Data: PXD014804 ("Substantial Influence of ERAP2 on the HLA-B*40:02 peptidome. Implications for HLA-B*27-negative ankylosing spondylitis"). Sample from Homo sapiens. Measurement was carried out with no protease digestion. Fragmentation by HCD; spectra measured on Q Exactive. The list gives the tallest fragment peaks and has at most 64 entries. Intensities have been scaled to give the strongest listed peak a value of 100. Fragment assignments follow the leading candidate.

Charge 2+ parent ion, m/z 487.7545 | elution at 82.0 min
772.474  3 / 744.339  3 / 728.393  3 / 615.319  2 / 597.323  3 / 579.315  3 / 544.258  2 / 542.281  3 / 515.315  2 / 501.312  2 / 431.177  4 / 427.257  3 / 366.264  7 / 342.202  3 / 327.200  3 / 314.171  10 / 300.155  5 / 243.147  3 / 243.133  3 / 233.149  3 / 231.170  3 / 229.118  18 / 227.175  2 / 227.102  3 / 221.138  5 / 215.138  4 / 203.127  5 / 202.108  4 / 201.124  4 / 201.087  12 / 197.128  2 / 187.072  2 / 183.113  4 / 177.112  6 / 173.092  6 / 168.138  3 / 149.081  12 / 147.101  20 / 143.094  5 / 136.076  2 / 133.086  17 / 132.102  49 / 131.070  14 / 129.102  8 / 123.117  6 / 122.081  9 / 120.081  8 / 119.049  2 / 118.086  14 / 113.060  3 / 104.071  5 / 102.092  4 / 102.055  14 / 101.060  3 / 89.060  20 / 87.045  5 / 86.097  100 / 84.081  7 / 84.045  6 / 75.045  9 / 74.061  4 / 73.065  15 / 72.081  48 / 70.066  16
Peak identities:
ion	m/z
y1 +L	132.10
y2 +V	231.17
b2 +AE	201.09
b3 +I	314.17
b4 +L	427.26
b5 +D	542.28
b7 +SD	744.34
a2	173.09
internal-LD-CO	201.12
internal-EI-CO	215.14
internal-IL	227.18
internal-LD	229.12
internal-EI	243.13
internal-ILD	342.20
internal-LDSD	431.18
imm. V	72.08
imm. E-H2O	84.05
imm. L/I	86.10
imm. E	102.06
Ranked matches: {"AEILDSDVL": 0.98}
Modifications: none
Formula: C42H71N9O17
Monoisotopic mass: 973.4968 Da
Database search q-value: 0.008
Protein match: Transportin-1 (TNPO1, Q92973)
Position in protein: 168-176
Species: Homo sapiens